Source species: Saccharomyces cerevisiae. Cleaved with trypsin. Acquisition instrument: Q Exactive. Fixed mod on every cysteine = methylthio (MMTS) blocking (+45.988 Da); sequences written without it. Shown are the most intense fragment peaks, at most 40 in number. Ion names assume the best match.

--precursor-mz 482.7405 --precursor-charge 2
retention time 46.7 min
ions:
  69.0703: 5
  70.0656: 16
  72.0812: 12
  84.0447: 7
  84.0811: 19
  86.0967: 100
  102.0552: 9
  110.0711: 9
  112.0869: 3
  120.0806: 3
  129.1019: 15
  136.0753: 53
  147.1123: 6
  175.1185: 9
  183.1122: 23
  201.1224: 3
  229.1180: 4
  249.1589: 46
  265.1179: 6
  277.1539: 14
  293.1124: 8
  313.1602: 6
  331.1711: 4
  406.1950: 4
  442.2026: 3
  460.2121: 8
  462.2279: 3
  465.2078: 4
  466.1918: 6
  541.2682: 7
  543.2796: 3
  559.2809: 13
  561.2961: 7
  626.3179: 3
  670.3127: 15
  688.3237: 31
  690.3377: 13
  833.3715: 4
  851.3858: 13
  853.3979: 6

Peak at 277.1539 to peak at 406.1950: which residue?
The residue mass of glutamate (E) is 129.0426, which matches the gap of 129.0411.

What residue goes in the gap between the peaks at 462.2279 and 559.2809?
Gap of 97.0530 observed, consistent with residue mass 97.0528 for proline (P).

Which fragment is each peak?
{"70.0656": "immonium P", "84.0447": "immonium E-H2O", "84.0811": "immonium K-NH3", "86.0967": "immonium L/I", "102.0552": "immonium E", "129.1019": "y1-H2O", "136.0753": "immonium Y", "147.1123": "y1", "249.1589": "a2", "277.1539": "b2", "406.1950": "b3", "462.2279": "y4", "541.2682": "y5-H2O", "559.2809": "y5", "670.3127": "y6-H2O", "688.3237": "y6"}

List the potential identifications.
YIEPSNNK - 95%